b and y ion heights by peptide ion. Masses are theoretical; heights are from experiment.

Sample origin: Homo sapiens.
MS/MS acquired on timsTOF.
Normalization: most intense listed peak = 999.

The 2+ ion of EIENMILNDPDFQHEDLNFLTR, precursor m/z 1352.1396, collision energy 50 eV
617.260 744 b5
730.344 999 b6
878.473 510 y7
1072.498 489 b9
1559.705 326 b13

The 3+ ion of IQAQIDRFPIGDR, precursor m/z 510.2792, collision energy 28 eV
242.150 80 b2
290.146 183 y2
313.187 265 b3
347.167 92 y3
430.741 217 y7++
460.251 82 y4
488.254 201 y8++
544.796 271 y9++
557.304 239 y5
608.825 486 y10++
644.344 999 y11++
669.357 189 b6
704.373 364 y6
708.373 492 y12++

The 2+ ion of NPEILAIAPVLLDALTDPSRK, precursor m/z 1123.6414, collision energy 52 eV
341.146 999 b3
454.230 792 b4
487.299 688 y4
567.314 537 b5
638.351 556 b6
751.435 763 b7
822.472 490 b8
887.495 594 y8
1002.521 339 y9
1131.677 339 b11
1424.811 330 y13
1495.848 622 y14

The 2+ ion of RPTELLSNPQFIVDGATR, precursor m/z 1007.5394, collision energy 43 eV
404.225 96 y4
710.420 85 b6
797.452 167 b7
911.495 105 b8
1006.532 226 y9
1008.547 999 b9

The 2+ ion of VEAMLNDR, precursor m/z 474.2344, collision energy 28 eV
229.118 409 b2
290.146 93 y2
300.155 143 b3
404.189 186 y3
517.273 261 y4
648.313 511 y5
719.350 999 y6
848.393 366 y7

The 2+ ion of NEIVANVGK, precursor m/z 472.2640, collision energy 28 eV
244.093 539 b2
303.203 390 y3
357.177 375 b3
417.246 219 y4
456.245 414 b4
488.283 449 y5
587.351 999 y6
700.435 777 y7
797.415 156 b8
829.478 105 y8

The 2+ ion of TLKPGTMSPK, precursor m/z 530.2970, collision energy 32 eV
331.198 108 y3
462.238 134 y4
563.286 144 y5
620.307 129 y6
717.360 999 y7
729.396 118 b7
816.428 122 b8
845.455 151 y8
958.539 144 y9

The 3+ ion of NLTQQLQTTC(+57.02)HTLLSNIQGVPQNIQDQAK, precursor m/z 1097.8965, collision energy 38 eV
346.208 365 y3
457.241 291 b4
461.235 368 y4
521.270 417 y9++
570.804 358 y10++
585.299 256 b5
589.294 270 y5
599.315 350 y11++
663.344 428 y12++
698.383 161 b6
702.378 217 y6
713.841 330 b12++
776.908 168 y14++
816.421 435 y7
820.424 330 y15++
826.442 333 b7
826.925 263 b14++
870.441 266 b15++
876.966 228 y16++
927.462 189 b16++
944.480 154 y8
984.004 284 b17++
984.031 326 y18++
1041.532 992 y9
1048.034 473 b18++
1076.544 389 b19++
1126.079 999 b20++
1132.576 252 y20++
1140.601 109 y10
1183.100 214 y21++
1197.622 224 y11
1233.624 235 y22++
1238.634 312 b22++
1297.653 207 y23++
1325.627 154 b11
1325.681 284 y12
1352.198 228 b24++
1416.227 144 b25++
1438.765 116 y13
1482.254 182 y26++
1532.778 263 y27++
1537.770 431 b27++
1552.808 130 y14
1573.288 210 b28++
1652.843 105 b14